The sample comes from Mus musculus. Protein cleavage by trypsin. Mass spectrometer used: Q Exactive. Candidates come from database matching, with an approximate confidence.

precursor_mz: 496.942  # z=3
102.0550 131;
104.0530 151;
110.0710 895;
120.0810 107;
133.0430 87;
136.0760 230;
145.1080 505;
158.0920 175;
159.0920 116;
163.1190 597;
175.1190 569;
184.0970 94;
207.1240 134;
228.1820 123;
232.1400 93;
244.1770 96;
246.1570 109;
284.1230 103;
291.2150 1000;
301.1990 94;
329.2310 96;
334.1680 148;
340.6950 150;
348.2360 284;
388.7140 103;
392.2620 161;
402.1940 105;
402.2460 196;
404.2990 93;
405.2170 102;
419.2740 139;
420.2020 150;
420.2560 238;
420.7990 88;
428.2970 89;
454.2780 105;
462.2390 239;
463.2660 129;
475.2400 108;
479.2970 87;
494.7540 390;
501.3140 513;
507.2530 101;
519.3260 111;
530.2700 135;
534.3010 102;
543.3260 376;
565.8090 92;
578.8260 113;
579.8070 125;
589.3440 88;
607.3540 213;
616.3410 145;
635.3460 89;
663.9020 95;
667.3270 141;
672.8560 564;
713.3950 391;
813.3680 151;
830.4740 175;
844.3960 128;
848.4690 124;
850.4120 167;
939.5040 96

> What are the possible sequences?
[iTRAQ4plex]-GMSISRPN[Deamidated]AVVGR - 99%

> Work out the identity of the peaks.
175.1190	y1
232.1400	y2
501.3140	y5
616.3410	y6
713.3950	y7
578.8260	y11++
420.2020	b3
388.7140	b6++
494.7540	b8++
530.2700	b9++
579.8070	b10++
158.0920	y1-NH3
939.5040	y9-NH3
635.3460	y12-H2O++
402.1940	b3-H2O
284.1230	internal PN[Deamidated]A
454.2780	internal ISRP
104.0530	immonium M
145.1080	whole tag

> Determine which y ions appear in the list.
y1, y2, y5, y6, y7 and y11.